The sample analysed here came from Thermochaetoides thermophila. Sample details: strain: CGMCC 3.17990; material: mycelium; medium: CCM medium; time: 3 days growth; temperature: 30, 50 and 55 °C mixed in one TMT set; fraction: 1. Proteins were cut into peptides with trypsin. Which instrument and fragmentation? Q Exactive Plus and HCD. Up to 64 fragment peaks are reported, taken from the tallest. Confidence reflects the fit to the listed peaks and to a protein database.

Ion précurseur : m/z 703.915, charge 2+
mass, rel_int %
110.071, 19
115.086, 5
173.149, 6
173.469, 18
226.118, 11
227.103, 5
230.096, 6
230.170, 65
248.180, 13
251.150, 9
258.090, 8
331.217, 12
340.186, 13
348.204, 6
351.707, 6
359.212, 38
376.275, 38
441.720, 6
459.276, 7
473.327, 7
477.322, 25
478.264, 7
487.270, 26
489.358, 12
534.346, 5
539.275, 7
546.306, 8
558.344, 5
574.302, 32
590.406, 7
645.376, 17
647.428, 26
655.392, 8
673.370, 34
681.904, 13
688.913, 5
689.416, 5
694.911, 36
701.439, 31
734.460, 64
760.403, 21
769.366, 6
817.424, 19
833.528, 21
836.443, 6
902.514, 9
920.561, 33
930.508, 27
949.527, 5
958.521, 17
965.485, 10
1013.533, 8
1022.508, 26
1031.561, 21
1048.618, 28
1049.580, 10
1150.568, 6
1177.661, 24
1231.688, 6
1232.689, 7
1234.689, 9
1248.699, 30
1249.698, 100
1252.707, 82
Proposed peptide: [TMT6plex]-EQSVSGLTK[TMT6plex] (99%)
Intensity explained: 51% | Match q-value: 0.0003 | Source protein: Dihydrolipoamide dehydrogenase (CTHT_0048590, G0SB20) | Location: 125-133 | Organism: Chaetomium thermophilum | Precursor neutral mass: 1405.815 Da
Assigned peaks: 230.17 -> intact tag | 331.22 -> a1 | 359.21 -> b1 | 376.28 -> y1 | 459.28 -> a2 | 477.32 -> y2 | 487.27 -> b2 | 546.31 -> a3 | 574.30 -> b3 | 590.41 -> y3 | 645.38 -> a4 | 647.43 -> y4 | 673.37 -> b4 | 694.91 -> p-H2O²⁺ | 734.46 -> y5 | 760.40 -> b5 | 817.42 -> b6 | 833.53 -> y6 | 902.51 -> a7 | 920.56 -> y7 | 930.51 -> b7 | 1031.56 -> b8 | 1048.62 -> y8